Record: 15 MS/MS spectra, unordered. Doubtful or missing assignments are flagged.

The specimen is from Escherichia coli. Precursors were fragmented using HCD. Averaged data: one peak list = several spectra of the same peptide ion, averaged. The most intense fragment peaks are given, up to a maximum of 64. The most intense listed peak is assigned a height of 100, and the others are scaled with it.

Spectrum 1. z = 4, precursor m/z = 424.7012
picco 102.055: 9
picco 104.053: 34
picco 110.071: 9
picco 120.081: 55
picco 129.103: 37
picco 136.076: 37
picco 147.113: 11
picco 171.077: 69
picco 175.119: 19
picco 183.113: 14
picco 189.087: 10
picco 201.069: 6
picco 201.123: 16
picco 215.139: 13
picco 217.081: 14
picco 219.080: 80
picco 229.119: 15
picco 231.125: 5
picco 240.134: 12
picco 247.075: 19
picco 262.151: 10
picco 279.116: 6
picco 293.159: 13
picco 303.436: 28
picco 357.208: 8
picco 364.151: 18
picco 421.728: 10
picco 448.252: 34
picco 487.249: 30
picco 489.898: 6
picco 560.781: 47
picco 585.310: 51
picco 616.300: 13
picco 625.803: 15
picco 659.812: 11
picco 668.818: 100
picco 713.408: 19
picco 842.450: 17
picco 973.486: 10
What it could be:
1. IDMSEFMEKHSVSR: 99%
Peak assignments:
- 175.12: y1+
- 262.15: y2+
- 448.25: y4+
- 585.31: y5+
- 293.16: y5++
- 713.41: y6+
- 357.21: y6++
- 842.45: y7+
- 421.73: y7++
- 973.49: y8+
- 487.25: y8++
- 560.78: y9++
- 668.82: y11++
- 489.90: y12+++
- 229.12: b2+
- 616.30: y10-H2O++
- 659.81: y11-H2O++
- 201.12: a2+
- 189.09: internal SE-CO
- 201.07: internal MS-H2O
- 217.08: internal SE
- 219.08: internal MS
- 247.08: internal DM
- 279.12: internal FM
- 364.15: internal SEF
- 102.06: immonium E
- 104.05: immonium M
- 110.07: immonium H
- 120.08: immonium F

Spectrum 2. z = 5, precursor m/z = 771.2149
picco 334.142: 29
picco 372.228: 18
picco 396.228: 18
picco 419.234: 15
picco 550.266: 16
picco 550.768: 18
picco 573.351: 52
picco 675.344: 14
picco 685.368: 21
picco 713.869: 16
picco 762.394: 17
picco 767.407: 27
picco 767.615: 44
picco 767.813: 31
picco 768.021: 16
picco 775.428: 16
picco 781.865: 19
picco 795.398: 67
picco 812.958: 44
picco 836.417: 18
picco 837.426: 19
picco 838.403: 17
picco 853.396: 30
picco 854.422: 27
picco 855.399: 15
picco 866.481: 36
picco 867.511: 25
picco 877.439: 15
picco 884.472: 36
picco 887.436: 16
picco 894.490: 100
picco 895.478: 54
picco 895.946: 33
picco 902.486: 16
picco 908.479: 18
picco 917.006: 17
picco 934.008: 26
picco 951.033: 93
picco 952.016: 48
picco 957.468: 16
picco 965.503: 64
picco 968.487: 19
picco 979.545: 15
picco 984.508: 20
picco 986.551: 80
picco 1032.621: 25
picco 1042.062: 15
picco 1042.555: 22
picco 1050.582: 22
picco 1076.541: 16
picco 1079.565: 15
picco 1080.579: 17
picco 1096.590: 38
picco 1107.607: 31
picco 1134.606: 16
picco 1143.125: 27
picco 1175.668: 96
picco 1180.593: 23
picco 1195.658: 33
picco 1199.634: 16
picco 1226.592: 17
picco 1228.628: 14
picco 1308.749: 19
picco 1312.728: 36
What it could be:
1. IVLEAGVREPMIMQANQALYAQLHPLKESIFWR: 90%
Peak assignments:
- 837.43: y6+
- 1175.67: y9+
- 1312.73: y10+
- 812.96: y13++
- 894.49: y14++
- 951.03: y15++
- 986.55: y16++
- 1050.58: y17++
- 1107.61: y18++
- 1143.13: y19++
- 1195.66: b11+
- 1308.75: b12+
- 1042.06: y17-NH3++
- 1134.61: y19-NH3++
- 775.43: b14-H2O++
- 767.62: p-H2O^5
- 767.81: p-NH3^5
- 419.23: internal ALYA
- 768.02: p-NH3^5 13C
- 1042.56: y17-NH3++ 13C

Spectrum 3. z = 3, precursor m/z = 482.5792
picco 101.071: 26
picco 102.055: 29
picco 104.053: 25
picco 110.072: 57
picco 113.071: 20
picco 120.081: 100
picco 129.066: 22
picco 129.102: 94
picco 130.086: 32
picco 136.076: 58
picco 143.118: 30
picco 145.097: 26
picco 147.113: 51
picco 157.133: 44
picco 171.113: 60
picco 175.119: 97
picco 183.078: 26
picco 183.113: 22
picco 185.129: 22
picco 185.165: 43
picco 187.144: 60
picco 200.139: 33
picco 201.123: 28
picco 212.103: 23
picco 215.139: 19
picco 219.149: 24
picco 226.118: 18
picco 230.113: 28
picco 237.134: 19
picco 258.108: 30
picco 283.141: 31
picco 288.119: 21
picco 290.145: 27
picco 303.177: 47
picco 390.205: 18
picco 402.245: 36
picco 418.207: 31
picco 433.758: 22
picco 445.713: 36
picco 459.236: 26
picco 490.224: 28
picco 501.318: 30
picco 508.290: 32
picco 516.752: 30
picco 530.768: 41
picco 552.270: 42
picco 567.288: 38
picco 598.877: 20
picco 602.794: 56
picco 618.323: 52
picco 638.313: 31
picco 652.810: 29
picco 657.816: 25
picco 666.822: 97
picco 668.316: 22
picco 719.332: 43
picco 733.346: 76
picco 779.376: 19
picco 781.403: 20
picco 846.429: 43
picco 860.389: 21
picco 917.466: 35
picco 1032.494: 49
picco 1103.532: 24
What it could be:
1. IGATADAIDKAEDR: 99%
Peak assignments:
- 175.12: y1+
- 290.15: y2+
- 490.22: y4+
- 618.32: y5+
- 733.35: y6+
- 846.43: y7+
- 917.47: y8+
- 459.24: y8++
- 1032.49: y9+
- 516.75: y9++
- 1103.53: y10+
- 552.27: y10++
- 602.79: y11++
- 638.31: y12++
- 666.82: y13++
- 171.11: b2+
- 657.82: y13-H2O++
- 143.12: a2+
- 212.10: internal GAT-H2O
- 230.11: internal GAT
- 258.11: internal ADA
- 288.12: internal TAD
- 102.06: immonium E

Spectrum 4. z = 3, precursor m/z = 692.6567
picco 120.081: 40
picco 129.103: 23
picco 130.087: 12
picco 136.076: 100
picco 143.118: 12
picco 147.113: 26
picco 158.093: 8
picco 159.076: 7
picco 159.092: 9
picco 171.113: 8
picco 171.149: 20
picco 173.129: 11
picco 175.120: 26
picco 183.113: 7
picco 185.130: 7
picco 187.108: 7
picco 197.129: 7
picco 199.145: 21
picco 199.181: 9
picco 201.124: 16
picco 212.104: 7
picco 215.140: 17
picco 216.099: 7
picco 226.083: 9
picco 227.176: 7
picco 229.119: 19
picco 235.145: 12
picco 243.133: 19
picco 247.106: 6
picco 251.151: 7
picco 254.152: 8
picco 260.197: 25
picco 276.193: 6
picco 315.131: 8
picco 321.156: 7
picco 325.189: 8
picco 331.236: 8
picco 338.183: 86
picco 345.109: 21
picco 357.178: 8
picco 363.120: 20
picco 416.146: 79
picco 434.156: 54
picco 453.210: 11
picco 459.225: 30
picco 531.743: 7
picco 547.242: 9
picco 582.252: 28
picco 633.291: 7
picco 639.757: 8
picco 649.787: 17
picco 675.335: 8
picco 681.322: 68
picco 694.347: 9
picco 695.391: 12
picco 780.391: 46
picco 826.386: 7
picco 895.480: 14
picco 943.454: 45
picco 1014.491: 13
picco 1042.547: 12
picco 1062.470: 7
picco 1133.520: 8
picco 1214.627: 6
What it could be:
1. IENFESVNEAYVVEDYR: 99%
Peak assignments:
- 175.12: y1+
- 338.18: y2+
- 453.21: y3+
- 582.25: y4+
- 681.32: y5+
- 780.39: y6+
- 943.45: y7+
- 1014.49: y8+
- 243.13: b2+
- 357.18: b3+
- 633.29: b5+
- 1062.47: b9+
- 1133.52: b10+
- 158.09: y1-NH3+
- 321.16: y2-NH3+
- 215.14: a2+
- 171.15: internal VV-CO
- 187.11: internal SV
- 199.15: internal VV
- 201.12: internal VE-CO
- 229.12: internal VE
- 315.13: internal NEA
- 120.08: immonium F
- 136.08: immonium Y

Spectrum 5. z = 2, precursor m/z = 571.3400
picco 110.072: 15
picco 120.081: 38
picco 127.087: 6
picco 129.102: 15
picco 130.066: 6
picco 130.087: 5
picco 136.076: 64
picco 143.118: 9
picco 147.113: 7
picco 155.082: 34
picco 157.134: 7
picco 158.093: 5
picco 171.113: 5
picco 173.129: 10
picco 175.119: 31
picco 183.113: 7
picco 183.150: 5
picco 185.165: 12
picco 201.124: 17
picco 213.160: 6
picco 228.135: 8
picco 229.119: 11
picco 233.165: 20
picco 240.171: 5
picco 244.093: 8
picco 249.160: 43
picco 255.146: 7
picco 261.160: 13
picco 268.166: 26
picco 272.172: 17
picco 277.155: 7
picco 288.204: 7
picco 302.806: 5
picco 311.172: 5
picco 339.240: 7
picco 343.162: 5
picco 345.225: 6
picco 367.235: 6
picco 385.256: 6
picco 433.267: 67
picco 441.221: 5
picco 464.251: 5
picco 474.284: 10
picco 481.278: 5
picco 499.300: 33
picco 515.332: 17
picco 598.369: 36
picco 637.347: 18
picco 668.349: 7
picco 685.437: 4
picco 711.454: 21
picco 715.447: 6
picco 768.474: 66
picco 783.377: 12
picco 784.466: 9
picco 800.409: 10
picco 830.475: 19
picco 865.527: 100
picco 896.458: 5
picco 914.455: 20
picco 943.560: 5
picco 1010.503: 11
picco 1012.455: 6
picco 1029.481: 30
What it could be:
1. IYPGLVNIPR: 99%
Peak assignments:
- 175.12: y1+
- 272.17: y2+
- 385.26: y3+
- 499.30: y4+
- 598.37: y5+
- 711.45: y6+
- 768.47: y7+
- 865.53: y8+
- 433.27: y8++
- 277.16: b2+
- 158.09: y1-NH3+
- 255.15: y2-NH3+
- 249.16: a2+
- 127.09: internal PG-CO
- 143.12: internal GL-CO
- 155.08: internal PG
- 171.11: internal GL
- 185.17: internal LV-CO
- 213.16: internal LV
- 228.14: internal NI
- 268.17: internal PGL
- 367.24: internal PGLV
- 481.28: internal PGLVN
- 136.08: immonium Y

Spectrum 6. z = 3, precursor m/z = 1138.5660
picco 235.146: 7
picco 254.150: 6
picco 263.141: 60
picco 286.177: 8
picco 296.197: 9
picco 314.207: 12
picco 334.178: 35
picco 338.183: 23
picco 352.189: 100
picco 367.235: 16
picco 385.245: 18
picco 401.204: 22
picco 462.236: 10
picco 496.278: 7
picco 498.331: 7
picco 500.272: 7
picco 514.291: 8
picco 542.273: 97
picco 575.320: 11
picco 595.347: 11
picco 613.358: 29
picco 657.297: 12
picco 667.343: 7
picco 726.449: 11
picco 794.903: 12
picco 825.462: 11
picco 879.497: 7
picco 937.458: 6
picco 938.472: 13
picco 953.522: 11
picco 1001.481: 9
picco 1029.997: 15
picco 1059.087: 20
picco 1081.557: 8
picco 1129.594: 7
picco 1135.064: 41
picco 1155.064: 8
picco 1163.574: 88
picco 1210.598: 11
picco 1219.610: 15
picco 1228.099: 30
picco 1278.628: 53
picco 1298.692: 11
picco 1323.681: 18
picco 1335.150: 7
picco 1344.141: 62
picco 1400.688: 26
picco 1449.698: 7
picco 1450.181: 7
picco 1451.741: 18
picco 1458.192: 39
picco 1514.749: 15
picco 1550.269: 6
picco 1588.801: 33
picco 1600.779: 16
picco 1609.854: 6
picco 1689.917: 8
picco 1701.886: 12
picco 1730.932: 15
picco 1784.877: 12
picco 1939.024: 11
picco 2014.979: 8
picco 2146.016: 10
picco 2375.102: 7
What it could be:
1. IVTALDIMTEGPLGGAAFNN(deam)EFGRPALN(deam)GYFR: 45%
2. IVTALDIMTEGPLGGAAFN(deam)NEFGRPALN(deam)GYFR: 40%
The peaks do not settle the modification site.
Peak assignments for the leading candidate:
- 542.27: y4+
- 657.30: y5+
- 938.47: y8+
- 314.21: b3+
- 385.25: b4+
- 498.33: b5+
- 613.36: b6+
- 726.45: b7+
- 1155.06: y22-H2O++
- 1449.70: y27-H2O++
- 1450.18: y27-NH3++
- 296.20: b3-H2O+
- 367.24: b4-H2O+
- 595.35: b6-H2O+
- 1278.63: b25-NH3++
- 286.18: internal TAL
- 401.20: internal TALD

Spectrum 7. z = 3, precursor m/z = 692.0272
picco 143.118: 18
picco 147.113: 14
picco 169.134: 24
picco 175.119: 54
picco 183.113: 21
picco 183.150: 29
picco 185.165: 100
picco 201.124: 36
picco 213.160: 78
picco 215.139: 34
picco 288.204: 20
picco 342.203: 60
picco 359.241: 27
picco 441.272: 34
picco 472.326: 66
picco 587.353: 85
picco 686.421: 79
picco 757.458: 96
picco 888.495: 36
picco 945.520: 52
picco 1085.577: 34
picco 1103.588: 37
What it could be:
1. IVEVLGDNMGTGMAVDIALR: 99%
Peak assignments:
- 175.12: y1+
- 288.20: y2+
- 359.24: y3+
- 472.33: y4+
- 587.35: y5+
- 686.42: y6+
- 757.46: y7+
- 888.50: y8+
- 945.52: y9+
- 1103.59: y11+
- 213.16: b2+
- 342.20: b3+
- 441.27: b4+
- 1085.58: y11-H2O+
- 185.17: a2+

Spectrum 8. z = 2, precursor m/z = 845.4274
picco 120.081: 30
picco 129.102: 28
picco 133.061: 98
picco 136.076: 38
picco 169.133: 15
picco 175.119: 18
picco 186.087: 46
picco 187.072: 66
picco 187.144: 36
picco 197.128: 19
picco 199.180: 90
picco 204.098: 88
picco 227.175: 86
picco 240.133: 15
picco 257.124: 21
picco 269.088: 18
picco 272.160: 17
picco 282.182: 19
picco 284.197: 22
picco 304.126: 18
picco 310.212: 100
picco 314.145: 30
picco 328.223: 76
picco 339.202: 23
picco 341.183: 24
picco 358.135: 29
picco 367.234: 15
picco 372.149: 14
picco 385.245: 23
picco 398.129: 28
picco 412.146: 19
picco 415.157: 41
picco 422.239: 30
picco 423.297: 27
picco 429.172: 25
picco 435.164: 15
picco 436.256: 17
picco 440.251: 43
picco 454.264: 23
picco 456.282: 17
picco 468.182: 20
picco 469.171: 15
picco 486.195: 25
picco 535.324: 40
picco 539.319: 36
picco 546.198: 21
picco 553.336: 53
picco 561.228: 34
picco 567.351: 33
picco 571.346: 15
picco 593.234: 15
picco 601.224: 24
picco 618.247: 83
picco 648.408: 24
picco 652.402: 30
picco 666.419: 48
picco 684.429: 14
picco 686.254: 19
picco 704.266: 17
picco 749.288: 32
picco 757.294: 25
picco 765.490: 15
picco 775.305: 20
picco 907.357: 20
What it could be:
1. IITIGSVVGTMGN(deam)GGQAN: 99%
Peak assignments:
- 133.06: y1+
- 204.10: y2+
- 561.23: y6+
- 618.25: y7+
- 749.29: y8+
- 907.36: y10+
- 227.18: b2+
- 328.22: b3+
- 684.43: b7+
- 186.09: y2-H2O+
- 187.07: y2-NH3+
- 314.15: y3-H2O+
- 372.15: y4-NH3+
- 429.17: y5-NH3+
- 601.22: y7-NH3+
- 310.21: b3-H2O+
- 423.30: b4-H2O+
- 567.35: b6-H2O+
- 666.42: b7-H2O+
- 765.49: b8-H2O+
- 199.18: a2+
- 257.12: internal GQA
- 272.16: internal TIG
- 358.14: internal N(deam)GGQ
- 385.25: internal ITIG

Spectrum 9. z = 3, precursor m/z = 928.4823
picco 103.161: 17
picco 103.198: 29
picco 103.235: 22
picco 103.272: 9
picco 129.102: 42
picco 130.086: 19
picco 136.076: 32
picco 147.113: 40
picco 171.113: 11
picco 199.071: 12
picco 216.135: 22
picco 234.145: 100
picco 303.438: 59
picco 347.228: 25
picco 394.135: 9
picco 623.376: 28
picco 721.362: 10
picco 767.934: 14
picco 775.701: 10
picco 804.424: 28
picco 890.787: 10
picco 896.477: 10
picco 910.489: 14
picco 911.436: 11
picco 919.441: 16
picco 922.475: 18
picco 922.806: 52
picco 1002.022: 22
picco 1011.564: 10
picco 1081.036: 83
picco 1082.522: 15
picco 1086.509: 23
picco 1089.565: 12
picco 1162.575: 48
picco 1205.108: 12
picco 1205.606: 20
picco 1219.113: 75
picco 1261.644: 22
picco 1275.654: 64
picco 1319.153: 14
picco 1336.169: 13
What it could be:
1. IGSDAYNQALSERRAQSVVDYLISK: 90%
Peak assignments:
- 147.11: y1+
- 234.15: y2+
- 347.23: y3+
- 623.38: y5+
- 767.93: y13++
- 890.79: y24+++
- 171.11: b2+
- 1081.04: b20++
- 1162.58: b21++
- 1219.11: b22++
- 1275.65: b23++
- 129.10: y1-H2O+
- 130.09: y1-NH3+
- 216.14: y2-H2O+
- 922.48: p-H2O+++
- 922.81: p-NH3+++
- 136.08: immonium Y

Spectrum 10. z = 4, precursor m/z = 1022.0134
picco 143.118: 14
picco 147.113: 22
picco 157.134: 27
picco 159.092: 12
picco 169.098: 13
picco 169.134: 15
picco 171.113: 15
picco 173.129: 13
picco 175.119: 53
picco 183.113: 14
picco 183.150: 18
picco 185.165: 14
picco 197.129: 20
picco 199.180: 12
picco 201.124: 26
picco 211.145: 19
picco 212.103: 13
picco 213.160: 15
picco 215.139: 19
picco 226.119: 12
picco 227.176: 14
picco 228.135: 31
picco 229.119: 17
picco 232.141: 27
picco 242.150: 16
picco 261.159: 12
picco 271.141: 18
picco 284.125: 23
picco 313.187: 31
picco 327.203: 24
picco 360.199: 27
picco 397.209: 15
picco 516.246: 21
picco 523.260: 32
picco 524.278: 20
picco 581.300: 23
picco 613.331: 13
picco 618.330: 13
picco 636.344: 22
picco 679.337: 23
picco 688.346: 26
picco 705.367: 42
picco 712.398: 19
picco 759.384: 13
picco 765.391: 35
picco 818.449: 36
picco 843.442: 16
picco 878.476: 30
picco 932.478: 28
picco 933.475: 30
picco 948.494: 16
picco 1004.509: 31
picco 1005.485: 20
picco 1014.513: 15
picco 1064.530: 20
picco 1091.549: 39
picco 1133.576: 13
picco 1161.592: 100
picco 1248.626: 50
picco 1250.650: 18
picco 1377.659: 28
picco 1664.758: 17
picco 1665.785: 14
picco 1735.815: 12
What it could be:
1. IRFSGDIAKAIAAGASAVM(ox)VGSM(ox)LAGTEESPGEIELYQGR: 90%
Peak assignments:
- 175.12: y1+
- 232.14: y2+
- 360.20: y3+
- 523.26: y4+
- 636.34: y5+
- 765.39: y6+
- 878.48: y7+
- 1064.53: y9+
- 1161.59: y10+
- 581.30: y10++
- 1248.63: y11+
- 1377.66: y12+
- 1664.76: y15+
- 1735.82: y16+
- 843.44: b8-NH3+
- 242.15: internal LAG
- 271.14: internal AAGA
- 284.13: internal PGE
- 313.19: internal IAAG
- 327.20: internal AIAA
- 397.21: internal PGEI
- 1665.79: y15+ 13C

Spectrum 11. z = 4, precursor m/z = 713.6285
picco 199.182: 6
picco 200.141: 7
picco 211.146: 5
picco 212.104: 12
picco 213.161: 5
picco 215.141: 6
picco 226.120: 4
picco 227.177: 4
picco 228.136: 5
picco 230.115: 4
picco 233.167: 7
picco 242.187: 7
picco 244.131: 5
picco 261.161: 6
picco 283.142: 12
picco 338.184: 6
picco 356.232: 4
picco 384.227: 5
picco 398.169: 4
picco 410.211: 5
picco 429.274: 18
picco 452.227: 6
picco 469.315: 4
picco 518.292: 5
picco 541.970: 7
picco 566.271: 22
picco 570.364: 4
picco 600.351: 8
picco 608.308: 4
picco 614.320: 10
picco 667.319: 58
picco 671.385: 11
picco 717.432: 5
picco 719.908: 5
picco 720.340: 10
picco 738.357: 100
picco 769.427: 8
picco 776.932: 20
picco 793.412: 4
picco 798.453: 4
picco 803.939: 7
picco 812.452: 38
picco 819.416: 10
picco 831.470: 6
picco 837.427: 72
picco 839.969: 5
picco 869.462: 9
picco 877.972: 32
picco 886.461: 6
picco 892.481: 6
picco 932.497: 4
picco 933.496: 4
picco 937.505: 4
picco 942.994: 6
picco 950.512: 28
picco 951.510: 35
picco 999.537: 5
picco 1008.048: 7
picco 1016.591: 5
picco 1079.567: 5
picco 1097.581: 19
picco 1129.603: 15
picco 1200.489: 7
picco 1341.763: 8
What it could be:
1. IKNLTFNGKPIDPNAMFLVATNNYR: 99%
Peak assignments:
- 338.18: y2+
- 452.23: y3+
- 566.27: y4+
- 667.32: y5+
- 738.36: y6+
- 837.43: y7+
- 950.51: y8+
- 1097.58: y9+
- 242.19: b2+
- 356.23: b3+
- 469.32: b4+
- 570.36: b5+
- 717.43: b6+
- 831.47: b7+
- 1016.59: b9+
- 1341.76: b12+
- 671.39: b12++
- 719.91: b13++
- 776.93: b14++
- 518.29: b14+++
- 812.45: b15++
- 541.97: b15+++
- 877.97: b16++
- 951.51: b17++
- 1008.05: b18++
- 720.34: y6-H2O+
- 819.42: y7-H2O+
- 410.21: y7-H2O++
- 932.50: y8-H2O+
- 1079.57: y9-H2O+
- 803.94: b15-NH3++
- 869.46: b16-NH3++
- 942.99: b17-NH3++
- 200.14: internal NL-CO
- 211.15: internal PI
- 212.10: internal PN
- 213.16: internal LV
- 215.14: internal LT
- 228.14: internal NL
- 233.17: internal FL-CO
- 261.16: internal FL
- 283.14: internal PNA
- 398.17: internal DPNA
- 608.31: internal PIDPNA
- 933.50: y8-H2O+ 13C

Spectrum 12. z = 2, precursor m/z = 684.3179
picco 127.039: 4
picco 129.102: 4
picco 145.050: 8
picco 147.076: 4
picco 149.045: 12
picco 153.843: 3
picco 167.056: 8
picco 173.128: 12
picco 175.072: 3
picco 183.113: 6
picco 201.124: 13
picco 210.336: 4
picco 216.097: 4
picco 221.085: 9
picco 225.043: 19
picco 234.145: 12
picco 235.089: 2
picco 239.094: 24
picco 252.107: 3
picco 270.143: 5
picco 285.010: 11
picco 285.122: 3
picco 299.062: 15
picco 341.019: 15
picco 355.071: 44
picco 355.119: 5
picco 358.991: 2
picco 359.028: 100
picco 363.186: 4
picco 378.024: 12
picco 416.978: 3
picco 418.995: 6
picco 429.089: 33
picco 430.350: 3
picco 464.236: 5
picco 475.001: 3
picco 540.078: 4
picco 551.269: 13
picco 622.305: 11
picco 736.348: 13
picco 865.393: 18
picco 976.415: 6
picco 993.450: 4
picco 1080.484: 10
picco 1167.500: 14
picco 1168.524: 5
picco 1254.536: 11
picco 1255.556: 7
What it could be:
1. ISSSQENASTESK: 99%
Peak assignments:
- 234.15: y2+
- 363.19: y3+
- 464.24: y4+
- 551.27: y5+
- 622.31: y6+
- 736.35: y7+
- 865.39: y8+
- 993.45: y9+
- 1080.48: y10+
- 1254.54: y12+
- 201.12: b2+
- 129.10: y1-H2O+
- 976.42: y9-NH3+
- 183.11: b2-H2O+
- 270.14: b3-H2O+
- 173.13: a2+
- 1255.56: y12+ 13C

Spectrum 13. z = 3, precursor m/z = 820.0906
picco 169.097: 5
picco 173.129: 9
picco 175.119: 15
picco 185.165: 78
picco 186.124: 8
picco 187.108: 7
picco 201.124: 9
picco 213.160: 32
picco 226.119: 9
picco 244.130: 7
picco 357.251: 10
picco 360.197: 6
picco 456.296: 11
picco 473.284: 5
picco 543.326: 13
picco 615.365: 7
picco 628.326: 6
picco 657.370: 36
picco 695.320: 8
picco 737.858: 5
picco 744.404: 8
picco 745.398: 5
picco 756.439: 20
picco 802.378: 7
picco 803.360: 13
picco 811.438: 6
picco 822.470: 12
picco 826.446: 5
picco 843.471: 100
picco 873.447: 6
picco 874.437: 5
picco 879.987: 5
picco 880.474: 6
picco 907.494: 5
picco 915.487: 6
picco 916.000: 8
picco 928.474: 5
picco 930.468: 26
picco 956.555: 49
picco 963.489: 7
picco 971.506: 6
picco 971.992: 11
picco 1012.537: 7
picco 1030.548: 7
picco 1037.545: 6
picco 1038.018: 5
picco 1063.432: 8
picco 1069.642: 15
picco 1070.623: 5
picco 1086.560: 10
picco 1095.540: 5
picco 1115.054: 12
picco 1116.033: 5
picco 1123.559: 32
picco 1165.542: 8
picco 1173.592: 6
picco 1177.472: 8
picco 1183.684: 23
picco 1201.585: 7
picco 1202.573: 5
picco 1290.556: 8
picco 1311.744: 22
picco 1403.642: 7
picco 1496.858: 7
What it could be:
1. IVGDDEADFKQNLISVNSPIARG: 90%
Peak assignments:
- 1496.86: y14+
- 822.47: y15++
- 879.99: y16++
- 915.49: y17++
- 1037.55: y19++
- 1123.56: y21++
- 213.16: b2+
- 971.51: y18-NH3++
- 1115.05: y21-NH3++
- 185.17: a2+
- 880.47: y16++ 13C
- 916.00: y17++ 13C
- 971.99: y18-NH3++ 13C

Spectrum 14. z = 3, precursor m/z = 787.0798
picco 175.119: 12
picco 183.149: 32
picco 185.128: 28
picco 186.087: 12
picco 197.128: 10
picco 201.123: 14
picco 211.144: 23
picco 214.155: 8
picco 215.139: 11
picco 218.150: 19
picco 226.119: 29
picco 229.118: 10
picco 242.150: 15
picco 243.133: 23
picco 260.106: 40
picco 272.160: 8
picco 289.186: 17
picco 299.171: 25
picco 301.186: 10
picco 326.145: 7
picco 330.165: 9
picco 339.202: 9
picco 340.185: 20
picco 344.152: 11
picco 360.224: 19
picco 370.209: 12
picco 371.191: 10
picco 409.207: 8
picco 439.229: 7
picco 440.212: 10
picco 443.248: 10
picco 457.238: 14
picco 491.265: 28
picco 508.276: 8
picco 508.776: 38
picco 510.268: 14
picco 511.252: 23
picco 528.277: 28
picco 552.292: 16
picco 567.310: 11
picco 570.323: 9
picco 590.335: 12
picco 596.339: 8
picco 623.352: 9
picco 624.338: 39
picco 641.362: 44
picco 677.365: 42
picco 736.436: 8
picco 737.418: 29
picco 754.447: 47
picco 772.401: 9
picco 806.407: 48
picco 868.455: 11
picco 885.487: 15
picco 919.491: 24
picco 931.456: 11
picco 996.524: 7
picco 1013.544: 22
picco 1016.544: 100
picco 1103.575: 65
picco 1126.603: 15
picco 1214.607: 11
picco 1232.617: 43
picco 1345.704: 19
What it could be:
1. IANASALLMQ(deam)LESPLESVMAAAK: 99%
Peak assignments:
- 218.15: y2+
- 289.19: y3+
- 360.22: y4+
- 491.27: y5+
- 590.34: y6+
- 677.37: y7+
- 806.41: y8+
- 919.49: y9+
- 1016.54: y10+
- 508.78: y10++
- 1103.58: y11+
- 552.29: y11++
- 1232.62: y12+
- 1345.70: y13+
- 185.13: b2+
- 299.17: b3+
- 370.21: b4+
- 457.24: b5+
- 528.28: b6+
- 641.36: b7+
- 754.45: b8+
- 885.49: b9+
- 201.12: y2-NH3+
- 272.16: y3-NH3+
- 1214.61: y12-H2O+
- 439.23: b5-H2O+
- 440.21: b5-NH3+
- 510.27: b6-H2O+
- 511.25: b6-NH3+
- 623.35: b7-H2O+
- 624.34: b7-NH3+
- 736.44: b8-H2O+
- 737.42: b8-NH3+
- 868.46: b9-NH3+
- 996.52: b10-H2O+
- 183.15: internal PL-CO
- 186.09: internal AN
- 211.14: internal PL
- 215.14: internal Q(deam)L-CO
- 243.13: internal Q(deam)L
- 330.17: internal LES
- 340.19: internal PLE
- 344.15: internal ANAS

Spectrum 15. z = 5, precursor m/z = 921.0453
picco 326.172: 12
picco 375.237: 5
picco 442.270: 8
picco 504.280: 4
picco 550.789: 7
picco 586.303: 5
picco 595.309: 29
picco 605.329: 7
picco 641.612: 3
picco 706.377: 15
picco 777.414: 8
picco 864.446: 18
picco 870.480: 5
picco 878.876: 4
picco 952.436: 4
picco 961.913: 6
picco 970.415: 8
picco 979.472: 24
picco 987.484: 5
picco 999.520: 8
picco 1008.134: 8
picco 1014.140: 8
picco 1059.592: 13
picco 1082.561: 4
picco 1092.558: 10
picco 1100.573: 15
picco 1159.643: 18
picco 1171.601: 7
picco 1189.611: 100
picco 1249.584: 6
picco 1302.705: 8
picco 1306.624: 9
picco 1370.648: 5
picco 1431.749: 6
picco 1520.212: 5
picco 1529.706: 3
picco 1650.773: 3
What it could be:
1. IAKEPISMETPIGDDEDSHLGDFIEDTTLELPLDSATTESLR: 90%
Peak assignments:
- 375.24: y3+
- 504.28: y4+
- 605.33: y5+
- 706.38: y6+
- 777.41: y7+
- 864.45: y8+
- 979.47: y9+
- 1092.56: y10+
- 1189.61: y11+
- 595.31: y11++
- 1302.71: y12+
- 1431.75: y13+
- 442.27: b4+
- 870.48: b8+
- 999.52: b9+
- 1100.57: b10+
- 550.79: b10++
- 1249.58: b23++
- 1370.65: b25++
- 952.44: b26+++
- 1171.60: y11-H2O+
- 586.30: y11-H2O++
- 987.48: y18-NH3++
- 1082.56: b10-H2O+
- 1520.21: b28-H2O++
- 326.17: internal PLD